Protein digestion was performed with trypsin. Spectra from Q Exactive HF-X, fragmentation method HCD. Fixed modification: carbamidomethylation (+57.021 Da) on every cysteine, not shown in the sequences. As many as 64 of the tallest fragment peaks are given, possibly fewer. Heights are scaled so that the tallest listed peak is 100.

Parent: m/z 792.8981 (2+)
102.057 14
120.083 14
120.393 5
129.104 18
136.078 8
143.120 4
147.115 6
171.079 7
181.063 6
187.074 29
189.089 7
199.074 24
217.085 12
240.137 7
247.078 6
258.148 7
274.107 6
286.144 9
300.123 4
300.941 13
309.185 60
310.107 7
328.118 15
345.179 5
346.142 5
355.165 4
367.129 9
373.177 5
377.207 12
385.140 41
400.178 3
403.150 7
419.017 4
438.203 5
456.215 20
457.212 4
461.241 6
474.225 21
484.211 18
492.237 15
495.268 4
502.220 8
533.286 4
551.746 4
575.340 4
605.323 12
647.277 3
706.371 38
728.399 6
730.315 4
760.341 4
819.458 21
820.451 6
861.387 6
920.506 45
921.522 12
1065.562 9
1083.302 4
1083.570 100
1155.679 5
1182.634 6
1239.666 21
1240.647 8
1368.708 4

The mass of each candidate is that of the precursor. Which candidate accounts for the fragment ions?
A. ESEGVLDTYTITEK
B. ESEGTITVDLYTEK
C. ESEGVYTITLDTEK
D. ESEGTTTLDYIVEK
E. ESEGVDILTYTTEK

Choice C, ESEGVYTITLDTEK.

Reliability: 99%
Explained peaks: 1083.57 is y9; 920.51 is y8; 385.14 is b4-H2O; 706.37 is y6; 187.07 is int(EG); 199.07 is b2-H2O; 1239.67 is y11; 819.46 is y7; 474.23 is y4-H2O; 129.10 is y1-H2O; 484.21 is b5-H2O; 328.12 is b3-H2O; 492.24 is y4; 102.06 is a1; 605.32 is y5; 377.21 is y3; 217.09 is b2; 1065.56 is y9-H2O; 286.14 is int(EGV); 136.08 is immonium Y; 502.22 is b5; 258.15 is y2-H2O; 403.15 is b4; 189.09 is a2; 274.11 is int(SEG); 147.12 is y1; 1182.63 is y10; 373.18 is int(SEGV); 1368.71 is y12; 533.29 is y9-H2O^2+; 647.28 is b6-H2O